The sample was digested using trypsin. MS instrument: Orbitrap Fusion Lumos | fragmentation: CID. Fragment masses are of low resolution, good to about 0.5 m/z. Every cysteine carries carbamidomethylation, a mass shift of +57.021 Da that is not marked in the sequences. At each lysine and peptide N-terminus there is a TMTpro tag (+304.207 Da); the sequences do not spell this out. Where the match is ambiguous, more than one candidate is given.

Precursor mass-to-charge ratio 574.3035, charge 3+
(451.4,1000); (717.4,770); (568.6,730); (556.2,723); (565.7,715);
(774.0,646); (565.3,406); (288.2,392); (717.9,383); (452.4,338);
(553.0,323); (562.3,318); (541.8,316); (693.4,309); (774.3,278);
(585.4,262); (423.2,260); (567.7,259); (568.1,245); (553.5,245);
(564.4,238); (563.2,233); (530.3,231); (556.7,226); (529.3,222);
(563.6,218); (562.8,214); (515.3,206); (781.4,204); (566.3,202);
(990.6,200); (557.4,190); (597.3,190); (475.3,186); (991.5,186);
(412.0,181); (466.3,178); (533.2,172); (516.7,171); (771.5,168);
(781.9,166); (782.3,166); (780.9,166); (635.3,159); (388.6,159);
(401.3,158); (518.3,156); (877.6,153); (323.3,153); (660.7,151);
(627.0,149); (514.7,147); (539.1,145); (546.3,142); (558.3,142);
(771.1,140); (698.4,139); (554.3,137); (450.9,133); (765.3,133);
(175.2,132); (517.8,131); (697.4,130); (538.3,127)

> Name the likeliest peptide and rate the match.
- EVCEQNQQLLR | confident, 99%

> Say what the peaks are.
175.2 = y1, 288.2 = y2, 401.3 = y3, 514.7 = y8++, 529.3 = y4, 533.2 = b2 or b6++, 568.6 = prec-H2O+++, 693.4 = b3, 717.4 = b9++, 771.5 = y6, 774.0 = b10++

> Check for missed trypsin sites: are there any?
No site was missed.

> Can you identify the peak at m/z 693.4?
Ion: b3. m/z: 693.4. Corresponds to the first 3 residues (EVC), charge 1+.